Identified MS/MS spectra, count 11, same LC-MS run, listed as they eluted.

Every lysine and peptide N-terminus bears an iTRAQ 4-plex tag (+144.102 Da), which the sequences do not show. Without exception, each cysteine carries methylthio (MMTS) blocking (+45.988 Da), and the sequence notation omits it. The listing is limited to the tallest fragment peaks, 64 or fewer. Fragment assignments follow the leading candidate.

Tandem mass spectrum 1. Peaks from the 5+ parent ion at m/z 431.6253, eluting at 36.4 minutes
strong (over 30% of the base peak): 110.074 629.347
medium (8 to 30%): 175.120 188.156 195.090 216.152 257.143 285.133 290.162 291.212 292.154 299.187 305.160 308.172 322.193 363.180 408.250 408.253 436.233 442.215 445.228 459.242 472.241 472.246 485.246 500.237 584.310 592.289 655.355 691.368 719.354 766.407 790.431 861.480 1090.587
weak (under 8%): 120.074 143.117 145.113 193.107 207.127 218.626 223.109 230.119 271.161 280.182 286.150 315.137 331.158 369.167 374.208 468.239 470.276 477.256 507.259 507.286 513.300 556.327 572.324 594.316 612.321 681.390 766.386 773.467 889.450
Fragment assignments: imm. H = 110.074 | y5 = 629.347 | y3 = 459.242 | y6 = 766.407 | internal HAV = 308.172 | y3-NH3 = 442.215 | y1 = 175.120 | a3 = 472.246 | internal VDRN = 485.246 | b2 = 363.180 | b9-CH4SO = 1090.587 | internal HHGI = 445.228 | b3 = 500.237 | y2-NH3 = 305.160 | y5-NH3 = 612.321 | y4 = 572.324
Peptide matches: {"AM(+15.99)HAVVDRNPHHGIHFR": "99%"}
Share of listed intensity explained: 42%
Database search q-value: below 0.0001
Residues whose order the peaks leave open: A1-M2, A4-H11, H15-F16

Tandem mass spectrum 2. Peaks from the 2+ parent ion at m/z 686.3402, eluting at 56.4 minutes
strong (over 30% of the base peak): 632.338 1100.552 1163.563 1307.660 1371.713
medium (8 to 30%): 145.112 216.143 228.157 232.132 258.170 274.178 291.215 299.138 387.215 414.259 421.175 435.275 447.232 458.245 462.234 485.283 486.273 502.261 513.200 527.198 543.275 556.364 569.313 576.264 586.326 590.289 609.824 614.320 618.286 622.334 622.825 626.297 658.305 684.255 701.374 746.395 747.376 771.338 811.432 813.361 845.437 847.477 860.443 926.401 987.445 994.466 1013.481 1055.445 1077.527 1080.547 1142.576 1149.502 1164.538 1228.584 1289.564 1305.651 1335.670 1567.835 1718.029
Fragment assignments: y6 = 632.338 | y10 = 1080.547 | y7 = 747.376 | y6-H2O = 614.320 | y8 = 860.443 | b7 = 926.401
Peptide matches: {"M(+15.99)GYIDGEALSR": "90%"}
Share of listed intensity explained: 12%
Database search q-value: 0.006
Protein match: Glucose-1-phosphate thymidylyltransferase (rfbA, A0A2W1K1N4)
Residues whose order the peaks leave open: G2-Y3, G6-E7, A8-R11

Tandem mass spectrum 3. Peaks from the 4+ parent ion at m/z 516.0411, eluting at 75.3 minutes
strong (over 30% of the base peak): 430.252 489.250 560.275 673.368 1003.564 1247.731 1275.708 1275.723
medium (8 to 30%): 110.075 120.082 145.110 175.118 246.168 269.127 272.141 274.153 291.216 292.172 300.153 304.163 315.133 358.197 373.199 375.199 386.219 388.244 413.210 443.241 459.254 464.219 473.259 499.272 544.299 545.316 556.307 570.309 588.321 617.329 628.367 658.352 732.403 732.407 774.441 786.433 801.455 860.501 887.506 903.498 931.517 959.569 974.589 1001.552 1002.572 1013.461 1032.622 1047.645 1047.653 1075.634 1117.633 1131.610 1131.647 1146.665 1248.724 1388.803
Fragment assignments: y5 = 560.275 | b8 = 1275.723 | y4 = 489.250 | a8 = 1247.731 | y6 = 673.368 | intact tag = 145.110 | b6 = 1075.634 | b7 = 1146.665 | y1 = 175.118 | b4-NH3(2+) = 358.197 | y3 = 375.199 | a6 = 1047.645 | b4 = 732.407 | b1 = 274.153 | a8+i = 1248.724 | y7 = 786.433 | y2 = 304.163 | b9 = 1388.803
Peptide matches: {"EAKDKAAEIIANAER": "99%"}
Share of listed intensity explained: 39%
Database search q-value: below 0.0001
Protein match: ATP synthase subunit b (atpF, B5ER46)
Residues whose order the peaks leave open: A2-D4, K5-A6

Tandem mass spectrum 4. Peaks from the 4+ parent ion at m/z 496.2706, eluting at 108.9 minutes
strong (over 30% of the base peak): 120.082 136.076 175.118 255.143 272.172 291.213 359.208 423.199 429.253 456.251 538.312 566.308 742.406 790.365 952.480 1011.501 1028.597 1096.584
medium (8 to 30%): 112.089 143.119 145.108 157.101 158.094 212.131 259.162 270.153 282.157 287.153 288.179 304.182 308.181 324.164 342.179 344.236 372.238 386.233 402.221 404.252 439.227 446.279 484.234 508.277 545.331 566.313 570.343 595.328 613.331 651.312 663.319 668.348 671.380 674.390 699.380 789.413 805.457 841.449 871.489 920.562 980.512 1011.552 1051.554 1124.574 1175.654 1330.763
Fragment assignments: y4 = 456.251 | imm. F = 120.082 | b2 = 423.199 | y2-NH3 = 255.143 | y6-NH3 = 742.406 | a8 = 1096.584 | b7 = 1011.501 | imm. Y = 136.076 | y9 = 1028.597 | y1 = 175.118 | y3 = 359.208 | y2 = 272.172 | b8 = 1124.574 | b4 = 651.312 | y3-NH3 = 342.179 | intact tag = 145.108 | y4-NH3 = 439.227 | y5-NH3 = 595.328 | y10 = 1175.654 | y1-NH3 = 158.094 | b5-H2O = 789.413
Peptide matches: {"YDLDRFGIVFRPSPR": "99%"}
Share of listed intensity explained: 48%
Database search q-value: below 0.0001
Protein match: NADH-quinone oxidoreductase subunit B 2 (nuoB2, B5EN70)
Residues whose order the peaks leave open: Y1-D2, L3-D4, V9-R11

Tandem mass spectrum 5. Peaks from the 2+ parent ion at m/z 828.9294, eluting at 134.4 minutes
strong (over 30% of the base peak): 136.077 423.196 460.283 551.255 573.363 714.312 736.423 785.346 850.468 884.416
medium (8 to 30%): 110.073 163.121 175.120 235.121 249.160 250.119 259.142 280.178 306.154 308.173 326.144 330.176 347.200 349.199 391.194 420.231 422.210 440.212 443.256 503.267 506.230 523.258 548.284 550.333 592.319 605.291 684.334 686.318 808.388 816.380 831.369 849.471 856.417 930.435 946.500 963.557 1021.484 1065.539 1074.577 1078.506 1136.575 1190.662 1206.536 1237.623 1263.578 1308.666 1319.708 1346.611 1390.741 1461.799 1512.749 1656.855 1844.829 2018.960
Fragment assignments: imm. Y = 136.077 | y4 = 550.333 | b2 = 349.199 | y11 = 1237.623 | precursor = 1656.855 | b3 = 420.231 | y10 = 1136.575 | b5 = 592.319 | y8-H2O = 946.500 | y1 = 175.120 | y9 = 1065.539 | b4-H2O = 503.267 | y7 = 849.471 | b7 = 808.388 | y12 = 1308.666
Peptide matches: {"GFATATDLADYLVR": "99%"}
Share of listed intensity explained: 18%
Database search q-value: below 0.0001
Protein match: Argininosuccinate lyase (argH, A0A2W1KDB3)
Residues whose order the peaks leave open: G1-F2, T6-D7, L8-D10, Y11-V13

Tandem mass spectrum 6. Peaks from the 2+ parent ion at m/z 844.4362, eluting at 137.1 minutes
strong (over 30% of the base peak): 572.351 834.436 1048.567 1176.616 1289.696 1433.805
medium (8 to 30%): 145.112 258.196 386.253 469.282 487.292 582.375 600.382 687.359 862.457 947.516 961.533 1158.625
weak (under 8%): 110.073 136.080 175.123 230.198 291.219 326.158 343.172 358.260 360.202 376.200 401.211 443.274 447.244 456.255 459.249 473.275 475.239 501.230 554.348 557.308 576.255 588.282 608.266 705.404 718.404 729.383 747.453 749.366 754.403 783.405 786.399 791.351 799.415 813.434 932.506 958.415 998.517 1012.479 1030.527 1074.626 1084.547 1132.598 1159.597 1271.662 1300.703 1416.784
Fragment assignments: b10 = 1158.625 | y8 = 862.457 | intact tag = 145.112 | b2-NH3 = 343.172 | b2 = 360.202 | b11 = 1271.662 | y10 = 1030.527
Peptide matches: {"QSGLQPAGQFIGQGR": "90%"}
Share of listed intensity explained: 10%
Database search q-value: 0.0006
Protein match: Transposase, putative (AFE_1611, B7JAV1)
Residues whose order the peaks leave open: Q1-S2, G3-Q5, P6-A7, G8-F10, G12-R15

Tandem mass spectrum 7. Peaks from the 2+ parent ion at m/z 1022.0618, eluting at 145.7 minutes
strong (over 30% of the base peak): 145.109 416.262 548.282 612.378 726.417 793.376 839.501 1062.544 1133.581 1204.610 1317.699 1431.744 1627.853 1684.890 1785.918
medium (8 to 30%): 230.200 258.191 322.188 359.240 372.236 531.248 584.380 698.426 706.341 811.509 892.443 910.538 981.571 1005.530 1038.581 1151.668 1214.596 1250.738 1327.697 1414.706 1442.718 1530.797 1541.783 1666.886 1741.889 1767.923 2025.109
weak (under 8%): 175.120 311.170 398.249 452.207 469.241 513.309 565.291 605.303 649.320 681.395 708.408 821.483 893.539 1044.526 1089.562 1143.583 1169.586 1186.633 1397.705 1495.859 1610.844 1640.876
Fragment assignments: y12 = 1204.610 | y18 = 1785.918 | y17 = 1684.890 | y14 = 1431.744 | y11 = 1133.581 | b6 = 726.417 | y16 = 1627.853 | y10 = 1062.544 | y13 = 1317.699 | b7 = 839.501 | b3 = 416.262 | y7 = 793.376 | y4 = 548.282 | b5 = 612.378 | intact tag = 145.109 | b8 = 910.538 | y8 = 892.443 | y2 = 322.188 | a5 = 584.380 | y4-NH3 = 531.248 | b1 = 258.191 | b9 = 981.571 | y18-H2O = 1767.923 | b2 = 359.240 | y15 = 1530.797 | y6 = 706.341 | b10 = 1038.581 | a1 = 230.200 | b12 = 1250.738 | y9 = 1005.530 | b11 = 1151.668 | a6 = 698.426 | y14-NH3 = 1414.706 | y17-H2O = 1666.886 | a7 = 811.509 | internal PVN = 311.170 | y12-H2O = 1186.633 | b15 = 1495.859 | b3-H2O = 398.249 | b6-H2O = 708.408 | b4 = 513.309 | y10-H2O = 1044.526 | y5 = 649.320 | y16-NH3 = 1610.844 | y1 = 175.120 | b7-H2O = 821.483
Peptide matches: {"ITGPVNLAAGLVSGTPEFR": "99%"}
Share of listed intensity explained: 88%
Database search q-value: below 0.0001
Residues whose order the peaks leave open: P16-E17

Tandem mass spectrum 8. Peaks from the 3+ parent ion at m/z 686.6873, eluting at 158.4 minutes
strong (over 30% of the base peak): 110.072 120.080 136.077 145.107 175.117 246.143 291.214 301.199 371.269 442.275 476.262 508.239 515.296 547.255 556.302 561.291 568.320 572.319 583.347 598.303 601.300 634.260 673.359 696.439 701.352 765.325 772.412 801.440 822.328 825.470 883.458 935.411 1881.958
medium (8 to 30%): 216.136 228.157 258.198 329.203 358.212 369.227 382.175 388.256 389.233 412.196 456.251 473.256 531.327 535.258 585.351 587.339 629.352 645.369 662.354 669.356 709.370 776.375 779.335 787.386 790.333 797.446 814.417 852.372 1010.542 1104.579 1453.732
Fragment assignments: b4 = 583.347 | y8 = 822.328 | b2 = 371.269 | y1 = 175.117 | b5 = 696.439 | b6 = 825.470 | intact tag = 145.107 | y9 = 935.411 | y7 = 765.325 | y5 = 547.255 | b8 = 1010.542 | b1 = 258.198
Peptide matches: {"LLPDIEQGLLGMSAGEDR": "99%"}
Share of listed intensity explained: 25%
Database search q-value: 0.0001
Protein match: Trigger factor (tig, B7J789)
Residues whose order the peaks leave open: P3-D4, Q7-G8, M12-S13, A14-D17

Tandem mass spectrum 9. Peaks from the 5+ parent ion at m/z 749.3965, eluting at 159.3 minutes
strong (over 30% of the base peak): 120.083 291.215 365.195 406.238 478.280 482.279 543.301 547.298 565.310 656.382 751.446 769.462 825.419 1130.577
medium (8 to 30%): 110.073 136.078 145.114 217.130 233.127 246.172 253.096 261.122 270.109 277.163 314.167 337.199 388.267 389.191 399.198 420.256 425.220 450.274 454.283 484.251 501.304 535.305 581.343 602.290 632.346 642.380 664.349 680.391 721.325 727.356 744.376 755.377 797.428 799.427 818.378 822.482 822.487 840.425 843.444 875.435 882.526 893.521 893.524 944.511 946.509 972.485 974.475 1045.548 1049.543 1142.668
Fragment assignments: y1 = 291.215 | y3 = 543.301 | b4-H2O = 547.298 | b4 = 565.310 | b6 = 825.419 | imm. F = 120.083 | y2 = 406.238 | b2 = 365.195 | b3 = 478.280 | y4 = 656.382 | y5-H2O = 751.446 | y5 = 769.462 | y8 = 1142.668 | internal PY = 261.122 | a2 = 337.199 | a6 = 797.428 | b7 = 972.485 | imm. Y = 136.078 | imm. H = 110.073 | internal PY-CO = 233.127 | b16-H2O(2+) = 1049.543
Peptide matches: {"GYLSPYFVNNQDKMVAELENPYILLHDK": "90%"}
Share of listed intensity explained: 55%
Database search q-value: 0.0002
Protein match: Chaperonin GroEL (groEL, B5EN19)
Residues whose order the peaks leave open: G1-Y2, P5-Y6, V8-N20, P21-I23

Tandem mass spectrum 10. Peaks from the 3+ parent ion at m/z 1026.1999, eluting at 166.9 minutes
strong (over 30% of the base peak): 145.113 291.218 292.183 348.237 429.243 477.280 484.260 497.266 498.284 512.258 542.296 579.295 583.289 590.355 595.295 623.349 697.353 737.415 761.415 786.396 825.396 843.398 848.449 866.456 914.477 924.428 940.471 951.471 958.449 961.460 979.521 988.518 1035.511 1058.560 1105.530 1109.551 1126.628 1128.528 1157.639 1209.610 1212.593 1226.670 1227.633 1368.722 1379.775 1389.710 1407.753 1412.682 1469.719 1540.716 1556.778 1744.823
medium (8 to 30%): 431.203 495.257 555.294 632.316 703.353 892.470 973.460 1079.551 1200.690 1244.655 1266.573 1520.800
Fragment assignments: y14 = 1556.778 | y2 = 348.237 | b5 = 786.396 | y12 = 1368.722 | y3 = 477.280 | b2 = 429.243 | y4 = 590.355 | y6-H2O = 848.449 | y1 = 291.218 | y8 = 1126.628 | b8-H2O = 1226.670 | b9 = 1407.753 | b1 = 292.183 | b7 = 1157.639 | y8-NH3(2+) = 555.294
Peptide matches: {"FHIEDKVSYISTGGGAFLEFLEGK": "99%"}
Share of listed intensity explained: 27%
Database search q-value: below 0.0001
Protein match: Phosphoglycerate kinase (pgk, B5ERJ0)
Residues whose order the peaks leave open: I3-D5, K6-V7, S8-Y9, S11-T12, G13-A16, F17-F20

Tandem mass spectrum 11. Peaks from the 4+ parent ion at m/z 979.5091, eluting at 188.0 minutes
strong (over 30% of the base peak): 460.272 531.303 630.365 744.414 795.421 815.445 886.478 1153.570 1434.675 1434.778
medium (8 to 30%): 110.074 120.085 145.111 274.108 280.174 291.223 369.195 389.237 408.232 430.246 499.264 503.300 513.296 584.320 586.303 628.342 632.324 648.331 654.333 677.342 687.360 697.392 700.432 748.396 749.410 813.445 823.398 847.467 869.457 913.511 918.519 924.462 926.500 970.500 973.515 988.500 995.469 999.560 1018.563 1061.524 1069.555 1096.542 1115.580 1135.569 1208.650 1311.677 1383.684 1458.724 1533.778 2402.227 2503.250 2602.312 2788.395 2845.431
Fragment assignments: b4 = 531.303 | b8 = 886.478 | b7 = 815.445 | b6 = 744.414 | b5 = 630.365 | b3 = 460.272 | y7 = 795.421 | y11 = 1153.570 | y29 = 2845.431 | y25 = 2503.250 | y15 = 1533.778 | b2 = 389.237 | y8 = 924.462 | y24 = 2402.227 | y26 = 2602.312 | b4-H2O = 513.296 | y22(2+) = 1115.580 | y28 = 2788.395 | b9 = 999.560 | b8-NH3 = 869.457 | y30(2+) = 1458.724 | y10 = 1096.542 | y6 = 648.331 | y11-H2O = 1135.569
Peptide matches: {"IMAAVNAAIAGGEVTGDLAALRGDVPALGTAEFSAALMR": "90%"}
Share of listed intensity explained: 49%
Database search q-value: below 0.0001
Protein match: Isocitrate dehydrogenase [NADP] (DN052_06110, A0A2W1KUY0)
Residues whose order the peaks leave open: I1-M2, G12-E13, G16-D17, L18-D24, V25-L28, T30-A31, S34-R39

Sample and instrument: The biological material was derived from Acidithiobacillus ferrooxidans ATCC 53993. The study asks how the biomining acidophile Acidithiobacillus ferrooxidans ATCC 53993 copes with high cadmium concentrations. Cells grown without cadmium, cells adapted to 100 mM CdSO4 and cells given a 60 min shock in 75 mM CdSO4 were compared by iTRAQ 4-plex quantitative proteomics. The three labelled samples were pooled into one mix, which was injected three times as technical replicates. The sample: strain: ATCC 53993; material: cells; itraq mix: control (114), adapted to 100 mM CdSO4 (115), 60 min shock in 75 mM CdSO4 (116). The digest was prepared with trypsin. Instrument for these spectra: TripleTOF 5600.